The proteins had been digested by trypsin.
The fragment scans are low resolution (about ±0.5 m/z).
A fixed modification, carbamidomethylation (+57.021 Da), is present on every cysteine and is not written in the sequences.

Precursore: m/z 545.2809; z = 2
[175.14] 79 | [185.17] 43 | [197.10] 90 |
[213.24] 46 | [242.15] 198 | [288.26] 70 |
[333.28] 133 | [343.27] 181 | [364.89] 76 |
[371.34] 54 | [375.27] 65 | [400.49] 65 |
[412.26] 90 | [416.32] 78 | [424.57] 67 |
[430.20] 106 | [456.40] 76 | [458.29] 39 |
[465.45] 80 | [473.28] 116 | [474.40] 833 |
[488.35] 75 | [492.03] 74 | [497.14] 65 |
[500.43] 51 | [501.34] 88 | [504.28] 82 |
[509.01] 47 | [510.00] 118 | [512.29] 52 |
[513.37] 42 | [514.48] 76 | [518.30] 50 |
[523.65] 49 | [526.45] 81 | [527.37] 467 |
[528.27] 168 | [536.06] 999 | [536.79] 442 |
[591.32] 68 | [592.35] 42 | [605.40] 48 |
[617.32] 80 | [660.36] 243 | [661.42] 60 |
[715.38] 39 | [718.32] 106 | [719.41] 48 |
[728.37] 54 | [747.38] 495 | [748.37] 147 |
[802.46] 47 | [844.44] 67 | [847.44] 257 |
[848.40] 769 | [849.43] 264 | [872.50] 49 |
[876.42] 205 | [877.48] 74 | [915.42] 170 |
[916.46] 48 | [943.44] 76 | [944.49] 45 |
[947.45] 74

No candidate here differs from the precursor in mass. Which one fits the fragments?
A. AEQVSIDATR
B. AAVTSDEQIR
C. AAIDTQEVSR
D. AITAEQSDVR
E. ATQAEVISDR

B fits best. A count of matched b and y ions gives 4 for A, 15 for B, 7 for C, 4 for D and 5 for E.

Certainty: almost certain, 99%
Fragment annotation:
175.14	y1
242.15	b3
288.26	y2
343.27	b4
412.26	b5-H2O
416.32	y3
430.20	b5
465.45	y8-H2O^2+
474.40	y8^2+
510.00	y9^2+
527.37	y4-H2O or b6-H2O
536.06	prec-H2O^2+
660.36	y5
661.42	y5 M+1
747.38	y6
748.37	y6 M+1
802.46	b8
848.40	y7
849.43	y7 M+1
915.42	b9
916.46	b9 M+1
947.45	y8